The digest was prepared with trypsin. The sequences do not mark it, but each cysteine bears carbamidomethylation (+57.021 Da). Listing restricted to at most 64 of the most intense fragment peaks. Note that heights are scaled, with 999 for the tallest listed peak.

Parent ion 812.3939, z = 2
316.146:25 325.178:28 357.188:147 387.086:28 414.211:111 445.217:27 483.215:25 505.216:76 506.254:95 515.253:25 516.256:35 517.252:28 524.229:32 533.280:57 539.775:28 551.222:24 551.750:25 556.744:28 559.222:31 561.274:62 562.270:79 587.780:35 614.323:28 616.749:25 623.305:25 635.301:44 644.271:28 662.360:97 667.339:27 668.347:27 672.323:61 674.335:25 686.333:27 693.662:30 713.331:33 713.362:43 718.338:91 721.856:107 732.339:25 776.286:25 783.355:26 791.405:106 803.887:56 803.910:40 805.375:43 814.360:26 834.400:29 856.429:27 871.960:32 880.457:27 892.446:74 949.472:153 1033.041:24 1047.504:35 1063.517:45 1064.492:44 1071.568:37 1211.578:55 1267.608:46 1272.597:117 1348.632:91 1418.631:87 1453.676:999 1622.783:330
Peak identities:
- y5, 506.254
- y6 +R, 662.360
- y7 +E, 791.405
- y8 +T, 892.446
- y9 +G, 949.472
- y10 +N, 1063.517
- y12 +GF, 1267.608
- y13 +W, 1453.676
- b3 +AVW, 357.188
- b4 +G, 414.211
- b5 +F, 561.274
- b7 +NG, 732.339
- b12, 1272.597
- b13 2+ +A, 672.323
- b14 2+ +V, 721.856
- y13-H2O 2+, 718.338
- b14-NH3 2+, 713.362
- a5, 533.280
- prec-NH3 2+, 803.887
- internal-WGFN, 505.216
Proposed sequence: AVWGFNGTERPGAVY
Assignment confidence: 99%
Modified residues: none | Formula: C75H106N20O21 | Monoisotopic mass: 1622.7841 Da | Precursor mass error: -6.7 ppm | Share of listed intensity explained: 59% | Backbone bonds with an ion: 12 of 14 | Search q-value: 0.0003 | Neutral mass: 1622.773 Da | Specificity: one end was not made by the enzyme | Residues the ladder does not order: A1-V2, P11-G12